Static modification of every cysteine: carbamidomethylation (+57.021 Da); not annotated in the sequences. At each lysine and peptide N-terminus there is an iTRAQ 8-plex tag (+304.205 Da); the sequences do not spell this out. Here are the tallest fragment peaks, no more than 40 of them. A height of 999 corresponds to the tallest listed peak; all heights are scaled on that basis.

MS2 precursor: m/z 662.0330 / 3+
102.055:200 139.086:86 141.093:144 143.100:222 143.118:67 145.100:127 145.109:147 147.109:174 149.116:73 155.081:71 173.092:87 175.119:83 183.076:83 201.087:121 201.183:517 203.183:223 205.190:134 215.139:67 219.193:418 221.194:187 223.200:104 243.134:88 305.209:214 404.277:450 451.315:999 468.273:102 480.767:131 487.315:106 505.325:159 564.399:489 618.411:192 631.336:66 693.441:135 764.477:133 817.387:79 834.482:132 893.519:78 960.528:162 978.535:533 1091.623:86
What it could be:
* YYGEM(ox)TELLLK | 99%
Modified residues: oxidation on M5; Theoretical neutral mass: 1983.0848 Da; Precursor mass error: -3.9 ppm; Bond coverage: 4 of 10; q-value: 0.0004; Protein match: phosphoribulokinase (prk, B0JPU3); Residues: 283-293; Species: Microcystis aeruginosa
Explained peaks: imm. E (102.055), tag ion (305.209), y1 (451.315), b1 (468.273), y2 (564.399), b2 (631.336)

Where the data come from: Organism: Microcystis aeruginosa. Sample conditions: strain: FACHB-905; material: cells; medium: BG-11 with varied phosphorus; time: 7 days; mixed conditions: phosphorus 5.4 mg/L (2 replicates), 0.054 mg/L (3 replicates), 0 mg/L (3 replicates); fraction: SCX fraction 5. enzyme=trypsin. Measured on Q Exactive HF (HCD).